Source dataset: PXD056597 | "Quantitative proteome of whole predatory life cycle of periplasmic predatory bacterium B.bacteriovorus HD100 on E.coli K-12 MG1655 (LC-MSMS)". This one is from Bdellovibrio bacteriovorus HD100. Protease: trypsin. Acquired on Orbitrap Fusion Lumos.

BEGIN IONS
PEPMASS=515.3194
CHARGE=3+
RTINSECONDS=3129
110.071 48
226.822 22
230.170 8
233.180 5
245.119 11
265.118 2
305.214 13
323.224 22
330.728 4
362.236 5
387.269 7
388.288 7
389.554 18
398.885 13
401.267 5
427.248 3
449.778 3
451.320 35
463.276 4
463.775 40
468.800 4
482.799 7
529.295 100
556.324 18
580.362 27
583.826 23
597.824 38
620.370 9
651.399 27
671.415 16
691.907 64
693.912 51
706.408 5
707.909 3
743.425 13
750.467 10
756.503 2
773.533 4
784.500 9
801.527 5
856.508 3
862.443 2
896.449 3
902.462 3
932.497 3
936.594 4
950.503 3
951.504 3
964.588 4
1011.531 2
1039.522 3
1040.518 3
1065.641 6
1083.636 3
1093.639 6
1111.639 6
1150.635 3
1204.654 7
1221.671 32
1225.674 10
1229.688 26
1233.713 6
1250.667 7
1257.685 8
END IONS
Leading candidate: [TMTpro]-RGGLLYEK[TMTpro] 95%
Mods: a TMTpro tag on the N-terminus and a TMTpro tag on K8; Calculated mass: 1542.9379 Da; Matched intensity: 19%; Source protein: DNA recombination protein rmuC (Bd0545, Q6MQC9); Taxon: Bdellovibrio bacteriovorus; Neutral mass: 1542.936 Da; Residues whose order the peaks leave open: G2-L4
Peak annotations: 451.320 -> y1, 580.362 -> y2, 671.415 -> b4-NH3, 305.214 -> whole tag, 743.425 -> y3, 784.500 -> b5-NH3, 482.799 -> b6 2+, 1093.639 -> b7, 1065.641 -> a7, 801.527 -> b5, 401.267 -> b5 2+, 936.594 -> a6, 773.533 -> a5, 964.588 -> b6, 856.508 -> y4, 1083.636 -> y7